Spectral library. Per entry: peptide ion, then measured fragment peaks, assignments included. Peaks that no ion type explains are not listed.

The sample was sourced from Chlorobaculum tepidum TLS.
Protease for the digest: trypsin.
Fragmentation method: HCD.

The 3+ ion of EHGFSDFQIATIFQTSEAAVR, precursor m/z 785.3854
  1008.510 [1000] "y9"
  948.384 [675] "b8"
  733.383 [568] "y7"
  861.441 [495] "y8"
  673.256 [317] "b6"
  820.328 [303] "b7"
  632.337 [265] "y6"
  1222.643 [264] "y11"
  1215.541 [254] "b11-H2O"
  930.374 [240] "b8-H2O"
  416.261 [192] "y4"
  1121.591 [186] "y10"
  1293.681 [157] "y12"
  1061.465 [153] "b9"
  276.134 [145] "internal FQ"
  655.245 [133] "b6-H2O"
  1132.514 [117] "b10"
  844.421 [112] "y8-NH3"
  545.302 [111] "y5"
  843.432 [103] "y8-H2O"
  1233.559 [99] "b11"
  272.124 [97] "internal EAA"
  990.499 [91] "y9-H2O"
  802.313 [88] "b7-H2O"
  249.098 [85] "b2-H2O"
  267.109 [84] "b2"
  324.130 [83] "b3"
  274.187 [78] "y2"
  531.237 [77] "b9^2"
  715.375 [75] "y7-H2O"
  992.482 [68] "y9-NH3 iso1"
  991.487 [67] "y9-NH3"
  1043.463 [66] "b9-H2O"
  345.224 [65] "y3"
  474.694 [58] "b8^2"
Estimated confidence: confident

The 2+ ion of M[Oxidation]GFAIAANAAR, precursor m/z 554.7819
  757.431 [1000] "y8"
  573.310 [926] "y6"
  352.133 [630] "b3"
  686.394 [619] "y7"
  205.064 [476] "b2"
  502.272 [287] "y5"
  288.134 [235] "b3-CH4SO"
  904.499 [202] "y9"
  324.137 [178] "a3"
  423.169 [151] "b4"
  431.236 [140] "y4"
  961.522 [115] "y10"
  276.134 [79] "internal GFA"
  359.171 [78] "b4-CH4SO"
  185.128 [74] "internal AI"
  328.162 [68] "internal AANA"
  334.122 [58] "b3-H2O"
  257.124 [56] "internal AAN"
  219.113 [54] "internal FA"
  522.785 [50] "prec-CH4SO^2"
  246.157 [43] "y2"
  186.087 [42] "internal AN"
Estimated confidence: confident